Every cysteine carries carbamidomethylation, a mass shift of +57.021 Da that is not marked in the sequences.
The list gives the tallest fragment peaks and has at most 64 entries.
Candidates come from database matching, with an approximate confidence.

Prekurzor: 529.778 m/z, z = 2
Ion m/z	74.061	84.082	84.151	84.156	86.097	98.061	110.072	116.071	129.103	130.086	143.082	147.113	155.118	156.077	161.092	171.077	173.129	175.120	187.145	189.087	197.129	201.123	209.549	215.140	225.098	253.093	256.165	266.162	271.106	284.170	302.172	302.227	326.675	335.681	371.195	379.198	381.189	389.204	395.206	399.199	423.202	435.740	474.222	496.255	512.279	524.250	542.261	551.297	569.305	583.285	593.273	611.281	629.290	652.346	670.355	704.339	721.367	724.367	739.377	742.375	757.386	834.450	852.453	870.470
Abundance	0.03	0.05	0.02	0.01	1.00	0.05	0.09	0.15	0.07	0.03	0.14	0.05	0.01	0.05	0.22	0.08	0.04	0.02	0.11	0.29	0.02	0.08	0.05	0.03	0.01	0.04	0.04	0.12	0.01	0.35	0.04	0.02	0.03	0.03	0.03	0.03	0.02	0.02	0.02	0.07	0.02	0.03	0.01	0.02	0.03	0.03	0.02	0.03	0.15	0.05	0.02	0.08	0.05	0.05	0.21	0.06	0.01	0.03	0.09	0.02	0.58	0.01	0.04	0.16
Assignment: STISTGLDHK 99%
Mods: none; Chemical formula: C44H75N13O17; Share of listed intensity explained: 81%; Bonds covered: 8 of 9; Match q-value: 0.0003
Peak labels: imm T (74.061) | imm K-NH3 (84.082) | imm L/I (86.097) | imm H (110.072) | y1-H2O+ (129.103) | y1-NH3+ (130.086) | y1+ (147.113) | a2+ (161.092) | b2-H2O+ (171.077) | int. IS-CO (173.129) | int. TI-CO (187.145) | b2+ (189.087) | int. TI-H2O (197.129) | int. IS (201.123) | int. TI (215.140) | int. DH-CO (225.098) | int. DH (253.093) | y2-H2O+ (266.162) | y2+ (284.170) | b3+ (302.172) | y6-H2O++ (326.675) | y6++ (335.681) | b4-H2O+ (371.195) | y7++ (379.198) | y3-H2O+ (381.189) | b4+ (389.204) | y3+ (399.199) | int. GLDH (423.202) | y8++ (435.740) | y4+ (512.279) | y5-H2O+ (551.297) | y5+ (569.305) | y6-H2O+ (652.346) | y6+ (670.355) | y7-H2O+ (739.377) | y7+ (757.386) | y8-H2O+ (852.453) | y8+ (870.470)

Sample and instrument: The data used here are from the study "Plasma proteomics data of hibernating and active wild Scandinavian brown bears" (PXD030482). Sample: Ursus arctos arctos. Experimental condition: material: blood plasma (EDTA); extract: 50K MWCO filter permeate. Enzymatic digestion was performed using trypsin. Spectra from Q Exactive HF, fragmentation method HCD.